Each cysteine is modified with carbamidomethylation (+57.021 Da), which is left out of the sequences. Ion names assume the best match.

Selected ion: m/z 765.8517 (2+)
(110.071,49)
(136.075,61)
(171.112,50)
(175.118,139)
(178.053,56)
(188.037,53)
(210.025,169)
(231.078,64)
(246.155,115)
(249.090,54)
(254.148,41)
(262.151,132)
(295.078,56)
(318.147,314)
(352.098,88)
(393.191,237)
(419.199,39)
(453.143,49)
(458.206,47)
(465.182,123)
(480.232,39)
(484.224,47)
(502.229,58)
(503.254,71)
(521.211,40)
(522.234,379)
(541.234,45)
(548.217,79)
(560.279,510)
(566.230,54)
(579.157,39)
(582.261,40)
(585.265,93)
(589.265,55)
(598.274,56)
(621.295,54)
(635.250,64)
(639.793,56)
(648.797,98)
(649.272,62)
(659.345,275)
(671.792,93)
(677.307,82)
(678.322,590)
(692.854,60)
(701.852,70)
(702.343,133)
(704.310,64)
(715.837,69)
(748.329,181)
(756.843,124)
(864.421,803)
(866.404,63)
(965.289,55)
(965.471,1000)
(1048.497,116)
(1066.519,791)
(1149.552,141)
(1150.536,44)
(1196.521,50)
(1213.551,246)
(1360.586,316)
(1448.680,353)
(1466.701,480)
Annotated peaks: 175.118 [y(1)], 262.151 [y(2)], 393.191 [y(3)], 522.234 [y(4)], 621.295 [y(5)], 678.322 [y(6)], 864.421 [y(8)], 965.471 [y(9)], 1066.519 [y(10)], 1213.551 [y(11)], 1360.586 [y(12)], 171.112 [b(2)], 318.147 [b(3)], 465.182 [b(4)], 566.230 [b(5)], 1048.497 [y(10)-H2O], 1149.552 [y(11)-CH4SO], 1196.521 [y(11)-NH3], 598.274 [y(11)-H2O++], 671.792 [y(12)-H2O++], 254.148 [b(3)-CH4SO], 502.229 [b(5)-CH4SO], 548.217 [b(5)-H2O], 649.272 [b(6)-H2O], 702.343 [b(7)-CH4SO], 748.329 [b(7)-H2O], 756.843 [prec-H2O++], 231.078 [M(ox)T-H2O internal], 249.090 [M(ox)T internal], 295.078 [M(ox)M(ox) internal], 352.098 [GM(ox)M(ox) internal], 453.143 [GM(ox)M(ox)T internal]
Plausible peptides:
  LGM(ox)M(ox)TTVSGVEMSR, probability 0.99
Theoretical neutral mass: 1529.6888 Da
Matched intensity: 66%

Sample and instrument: The protease used was trypsin. The data come from Q Exactive Plus.